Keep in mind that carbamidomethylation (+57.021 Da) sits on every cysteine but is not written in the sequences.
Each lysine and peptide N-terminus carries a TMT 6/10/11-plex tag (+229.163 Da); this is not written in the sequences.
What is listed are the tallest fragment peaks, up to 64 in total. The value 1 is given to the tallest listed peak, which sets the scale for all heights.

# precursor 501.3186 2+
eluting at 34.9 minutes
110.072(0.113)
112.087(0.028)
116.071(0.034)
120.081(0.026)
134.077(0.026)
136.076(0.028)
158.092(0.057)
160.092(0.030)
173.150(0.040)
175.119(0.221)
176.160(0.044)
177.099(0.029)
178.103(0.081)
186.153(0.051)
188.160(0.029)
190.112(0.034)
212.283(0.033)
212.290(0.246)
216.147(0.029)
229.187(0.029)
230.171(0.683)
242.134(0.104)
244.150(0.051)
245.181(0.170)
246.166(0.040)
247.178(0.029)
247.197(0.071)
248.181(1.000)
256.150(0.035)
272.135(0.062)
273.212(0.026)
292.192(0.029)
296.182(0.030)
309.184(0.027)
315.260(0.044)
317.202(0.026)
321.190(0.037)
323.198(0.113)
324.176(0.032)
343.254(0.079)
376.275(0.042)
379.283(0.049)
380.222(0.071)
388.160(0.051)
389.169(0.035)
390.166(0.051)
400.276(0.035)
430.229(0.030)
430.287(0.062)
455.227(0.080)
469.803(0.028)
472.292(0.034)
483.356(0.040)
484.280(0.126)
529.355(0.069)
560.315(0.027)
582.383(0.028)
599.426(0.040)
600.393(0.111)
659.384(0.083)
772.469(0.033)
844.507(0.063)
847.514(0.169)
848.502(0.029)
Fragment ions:
R-NH3 immonium	112.087
y1-NH3	158.092
y1	175.119
cleaved tag	230.171
y2-NH3	272.135
a1	315.260
y6-H2O(2+)	321.190
b1	343.254
b3	529.355
y5	560.315
b4-H2O	582.383
b4	600.393
y6	659.384
Shortlist:
#1 LVSAINR (confidence 0.99)
Precursor error: -0.6 ppm
Bonds covered: 5 of 6
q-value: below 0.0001
Neutral mass: 1000.623 Da
Residues whose order the peaks leave open: I5-N6

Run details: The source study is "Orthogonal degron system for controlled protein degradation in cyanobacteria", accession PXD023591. The sample derives from Synechococcus elongatus PCC 7942 = FACHB-805. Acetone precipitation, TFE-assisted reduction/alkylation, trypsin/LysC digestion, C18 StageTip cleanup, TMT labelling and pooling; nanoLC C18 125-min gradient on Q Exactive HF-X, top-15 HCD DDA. Recorded for this sample: strain: PCC 7942; method: TMT labelling, nanoLC-MS/MS Q Exactive HF-X, HCD DDA; mixed conditions: uninduced, 2 h induced, 4 h induced degron system (3 replicates each). Digestion protease: trypsin.